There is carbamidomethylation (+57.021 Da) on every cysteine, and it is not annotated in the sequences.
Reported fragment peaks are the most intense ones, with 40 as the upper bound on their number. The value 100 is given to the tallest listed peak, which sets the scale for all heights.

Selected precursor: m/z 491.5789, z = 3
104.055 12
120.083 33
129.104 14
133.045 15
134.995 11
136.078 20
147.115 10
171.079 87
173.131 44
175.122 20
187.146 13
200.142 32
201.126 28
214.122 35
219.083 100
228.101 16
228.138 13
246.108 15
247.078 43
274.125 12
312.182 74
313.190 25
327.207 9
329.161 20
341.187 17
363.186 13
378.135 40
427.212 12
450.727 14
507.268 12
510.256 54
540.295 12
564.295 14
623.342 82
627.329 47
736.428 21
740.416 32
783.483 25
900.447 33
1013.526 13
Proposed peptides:
1. DMVNLCLSIDHR [secure, 99%]
Theoretical neutral mass: 1471.6912 Da | Precursor mass error: +16.1 ppm | Backbone bonds with an ion: 10 of 11 | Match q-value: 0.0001 | Order not fixed by the main ion series: D1-M2
Annotation:
104.055 12 imm(M)
120.083 33 ?
129.104 14 ?
133.045 15 imm(C(cam))
134.995 11 ?
136.078 20 ?
147.115 10 ?
171.079 87 ?
173.131 44 ?
175.122 20 y1
187.146 13 ?
200.142 32 ?
201.126 28 ?
214.122 35 ?
219.083 100 a2
228.101 16 ?
228.138 13 ?
246.108 15 ?
247.078 43 b2
274.125 12 ?
312.182 74 y2
313.190 25 ?
327.207 9 internal VNL
329.161 20 ?
341.187 17 ?
363.186 13 ?
378.135 40 ?
427.212 12 y3
450.727 14 y7++
507.268 12 y8++
510.256 54 ?
540.295 12 y4
564.295 14 y9++
623.342 82 ?
627.329 47 y5
736.428 21 ?
740.416 32 y6
783.483 25 ?
900.447 33 y7
1013.526 13 y8

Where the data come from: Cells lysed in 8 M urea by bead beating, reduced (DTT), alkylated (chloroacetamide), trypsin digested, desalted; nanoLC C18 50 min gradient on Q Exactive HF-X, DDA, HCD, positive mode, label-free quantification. Experimental condition: material: bacterial cells; medium: meat simulation medium; time: exponential growth phase. The digest was prepared with trypsin. Fragmentation was carried out by HCD, with Q Exactive HF-X as the instrument.